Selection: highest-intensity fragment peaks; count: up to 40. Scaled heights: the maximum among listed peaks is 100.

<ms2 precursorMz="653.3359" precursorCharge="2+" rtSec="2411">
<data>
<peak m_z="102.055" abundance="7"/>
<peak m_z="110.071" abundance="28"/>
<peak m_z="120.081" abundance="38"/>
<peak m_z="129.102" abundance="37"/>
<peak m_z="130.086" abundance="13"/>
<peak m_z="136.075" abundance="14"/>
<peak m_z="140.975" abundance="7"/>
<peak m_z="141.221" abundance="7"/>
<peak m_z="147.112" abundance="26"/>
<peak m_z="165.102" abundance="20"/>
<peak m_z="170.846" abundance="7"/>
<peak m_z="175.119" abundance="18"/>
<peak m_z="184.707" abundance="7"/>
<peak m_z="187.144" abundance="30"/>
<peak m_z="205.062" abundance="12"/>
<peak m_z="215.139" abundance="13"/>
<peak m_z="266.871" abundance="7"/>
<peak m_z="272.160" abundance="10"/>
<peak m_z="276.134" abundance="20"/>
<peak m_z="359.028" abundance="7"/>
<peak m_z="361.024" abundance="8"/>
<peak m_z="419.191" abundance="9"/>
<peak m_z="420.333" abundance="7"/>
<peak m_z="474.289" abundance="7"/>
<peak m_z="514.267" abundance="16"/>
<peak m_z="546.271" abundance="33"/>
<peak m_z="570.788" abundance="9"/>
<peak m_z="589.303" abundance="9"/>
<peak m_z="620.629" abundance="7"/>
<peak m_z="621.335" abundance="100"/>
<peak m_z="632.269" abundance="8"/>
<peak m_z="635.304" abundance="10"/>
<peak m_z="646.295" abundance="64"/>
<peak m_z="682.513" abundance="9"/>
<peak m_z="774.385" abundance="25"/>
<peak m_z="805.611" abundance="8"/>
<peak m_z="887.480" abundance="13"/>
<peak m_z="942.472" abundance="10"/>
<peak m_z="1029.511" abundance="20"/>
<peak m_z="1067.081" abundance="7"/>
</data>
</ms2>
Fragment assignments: 175.119 -> y1 | 646.295 -> y5 | 774.385 -> y6 | 887.480 -> y7 | 546.271 -> y9²⁺ | 215.139 -> b2 | 272.160 -> b3 | 419.191 -> b4 | 514.267 -> b5-H2O | 187.144 -> a2 | 621.335 -> precursor-CH4SO²⁺
Best match: TLGM[Oxidation]IKPDC[Carbamidomethyl]VR
Assignment confidence: 99%
Mods: oxidation on M4 and carbamidomethylation on C9; Elemental formula: C54H96N16O17S2; Calculated monoisotopic mass: 1304.6581 Da; Precursor error: -0.6 ppm; Explained intensity: 47%; Bonds covered: 6 of 10; Taxon: Marchantia polymorpha; Order not fixed by the main ion series: T1-L2, P7-V10

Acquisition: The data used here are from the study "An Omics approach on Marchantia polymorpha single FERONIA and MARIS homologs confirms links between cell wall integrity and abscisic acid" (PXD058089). Organism(s): Marchantia polymorpha. Recorded for this sample: run type: fraction series; material: thallus with rhizoids; pooled conditions: Tak-1, Tak-2, Mpfer-1, Mpmri-1; extract: strong cation exchange fractionation; fraction: SCX fraction 8. The digestion used trypsin. The peptide ions were fragmented by HCD; the mass spectrometer was Q Exactive Plus.